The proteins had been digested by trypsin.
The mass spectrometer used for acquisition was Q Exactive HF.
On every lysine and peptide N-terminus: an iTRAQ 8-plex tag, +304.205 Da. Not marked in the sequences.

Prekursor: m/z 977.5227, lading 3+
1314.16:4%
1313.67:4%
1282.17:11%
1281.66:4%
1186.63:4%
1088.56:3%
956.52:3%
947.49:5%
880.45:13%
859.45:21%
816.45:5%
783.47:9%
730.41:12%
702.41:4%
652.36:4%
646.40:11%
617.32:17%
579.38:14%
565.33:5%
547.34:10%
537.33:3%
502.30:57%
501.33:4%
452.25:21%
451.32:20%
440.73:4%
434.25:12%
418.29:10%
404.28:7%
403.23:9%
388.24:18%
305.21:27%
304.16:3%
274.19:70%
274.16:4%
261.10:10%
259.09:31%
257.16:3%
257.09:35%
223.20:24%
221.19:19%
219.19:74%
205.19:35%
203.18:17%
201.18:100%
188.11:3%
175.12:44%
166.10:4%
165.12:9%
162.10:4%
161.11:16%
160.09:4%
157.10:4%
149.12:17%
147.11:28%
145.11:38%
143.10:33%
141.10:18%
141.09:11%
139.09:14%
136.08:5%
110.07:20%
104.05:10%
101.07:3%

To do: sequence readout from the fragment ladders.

The 3+ precursor ion, m/z 977.5227, has neutral mass 2929.546 Da.

Starting from water plus a proton (19.018), the y series reads from the C-terminus:
y1 175.12: +156.10 = R
y2 274.19: +99.07 = V
y3 403.23: +129.04 = E
y4 502.30: +99.07 = V
y5 617.32: +115.02 = D
y6 730.41: +113.09 = L/I
y7 859.45: +129.04 = E
What is left from the last y ion to MH+: 2071.10 = an open gap

Starting from a proton (1.007), the b series reads from the N-terminus:
b1 452.25: +451.24 = M(+15.99) with the terminal +304.21
b2 565.33: +113.08 = L/I
b3 652.36: +87.03 = S
b5 880.45: +228.09 = a gap that fits M + P, or N + N (order open)

Joining the ladders at b 880.45 and y 859.45: 1191.66 = an open gap

So far the sequence reads M(ox)LS[228.09][1191.66]ELDVEVR, with masses in place of the unread parts. L stands for leucine or isoleucine, which have the same mass.

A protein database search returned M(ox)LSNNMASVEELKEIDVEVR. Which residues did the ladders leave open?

NN accounts for the 228.09 gap (calc. 228.086).
MASVEELK(itraq8) accounts for the 1191.66 gap (calc. 1191.648).
Its calculated mass is 2929.535 Da, and the precursor gives 2929.546.

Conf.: 0.99
Identified fragments: immonium M (104.05) | y1 (175.12) | y2-NH3 (257.16) | y2 (274.19) | intact tag (305.21) | y3 (403.23) | b1 (452.25) | y4 (502.30) | a2 (537.33) | b2 (565.33) | y5 (617.32) | b3 (652.36) | b4-CH4SO (702.41) | y6 (730.41) | b5-CH4SO (816.45) | y7 (859.45) | b5 (880.45) | b6-CH4SO (947.49)